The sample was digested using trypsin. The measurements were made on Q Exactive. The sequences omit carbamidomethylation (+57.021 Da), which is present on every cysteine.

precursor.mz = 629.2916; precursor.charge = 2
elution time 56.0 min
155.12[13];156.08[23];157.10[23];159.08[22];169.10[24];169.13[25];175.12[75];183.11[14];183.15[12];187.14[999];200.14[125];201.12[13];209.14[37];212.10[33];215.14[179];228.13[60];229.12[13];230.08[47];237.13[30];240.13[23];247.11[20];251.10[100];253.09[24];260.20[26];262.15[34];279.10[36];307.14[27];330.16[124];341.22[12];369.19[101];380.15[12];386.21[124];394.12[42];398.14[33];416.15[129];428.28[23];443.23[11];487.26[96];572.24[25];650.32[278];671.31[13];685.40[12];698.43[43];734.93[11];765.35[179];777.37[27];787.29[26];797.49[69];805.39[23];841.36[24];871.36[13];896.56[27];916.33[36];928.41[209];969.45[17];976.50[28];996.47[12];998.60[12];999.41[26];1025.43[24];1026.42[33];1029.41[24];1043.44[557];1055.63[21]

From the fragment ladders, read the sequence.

The precursor sits at m/z 629.2916 with charge 2+, so the neutral mass is 1256.569 Da.

Series: y; read from: C-terminus; start: water plus a proton (19.018):
y1 175.12: +156.10 = R
y3 386.21: +211.09 = maybe N + P; order not shown
y4 487.26: +101.05 = T
y5 650.32: +163.06 = Y
y6 765.35: +115.03 = D
y7 928.41: +163.06 = Y
y8 1043.44: +115.03 = D
Last y ion to MH+: 214.14 = maybe L/I + T; order not shown

Starting from a proton (1.007), the b series reads from the N-terminus:
b2 215.14: +214.13 = maybe L/I + T; order not shown
b3 330.16: +115.02 = D

These singly charged ions give only part of the sequence: [gap 214.13]DYDYT[gap 211.09]R.

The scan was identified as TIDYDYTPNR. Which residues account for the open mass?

TI accounts for the 214.13 gap (calc. 214.132).
PN accounts for the 211.09 gap (calc. 211.096).
Peptide mass: 1256.567 Da (calculated).

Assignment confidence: confident, 99%
Identified fragments:
187.14  a2
1043.44  y8
650.32  y5
928.41  y7
215.14  b2
765.35  y6
330.16  b3
386.21  y3
369.19  y3-NH3
251.10  internal DY-CO
487.26  y4
175.12  y1
394.12  internal DYD
279.10  internal DY
212.10  internal PN
1026.42  y8-NH3
1025.43  y8-H2O
201.12  internal ID-CO
229.12  internal ID